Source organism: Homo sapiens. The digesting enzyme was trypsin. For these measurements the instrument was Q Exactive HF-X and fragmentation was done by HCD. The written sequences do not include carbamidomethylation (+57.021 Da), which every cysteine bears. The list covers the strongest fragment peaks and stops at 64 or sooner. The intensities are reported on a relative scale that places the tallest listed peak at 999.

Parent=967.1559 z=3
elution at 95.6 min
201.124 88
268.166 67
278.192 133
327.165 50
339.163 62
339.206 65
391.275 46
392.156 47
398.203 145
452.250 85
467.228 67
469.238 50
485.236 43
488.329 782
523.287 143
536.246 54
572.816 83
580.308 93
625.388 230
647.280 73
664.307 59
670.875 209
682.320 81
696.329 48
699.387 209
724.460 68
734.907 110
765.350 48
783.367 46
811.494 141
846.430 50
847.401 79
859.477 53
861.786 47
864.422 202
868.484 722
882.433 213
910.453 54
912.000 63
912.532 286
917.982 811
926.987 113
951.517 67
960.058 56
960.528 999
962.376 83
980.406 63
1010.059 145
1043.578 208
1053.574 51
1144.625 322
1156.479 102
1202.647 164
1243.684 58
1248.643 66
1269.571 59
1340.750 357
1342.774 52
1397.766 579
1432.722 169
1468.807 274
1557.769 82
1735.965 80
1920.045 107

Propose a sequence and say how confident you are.
1) TVQS(ph)PNSSVPSPGLAGPVTMTSVHPPIR(+6) (very likely)

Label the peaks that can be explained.
y19^2 960.528, y4 488.329, y17^2 868.484, y13 1397.766, y12 1340.750, y10 1144.625, y8 912.532, y14 1468.807, y5 625.388, b9-98 882.433, y13^2 699.387, y12^2 670.875, y9 1043.578, y24^2 1202.647, b4-98 398.203, y20^2 1010.059, int(PSPGLA) 523.287, y7 811.494, y14^2 734.907, y19 1920.045, b2 201.124, int(PSPGL) 452.250, y10^2 572.816, y17 1735.965, y6 724.460, y19-18^2 951.517, int(PGL) 268.166, y18^2 912.000, b9 980.406, y11 1243.684, y17-18^2 859.477, y21^2 1053.574, b7-98 696.329, y3 391.275, b8-98 783.367, int(PNSSV) 485.236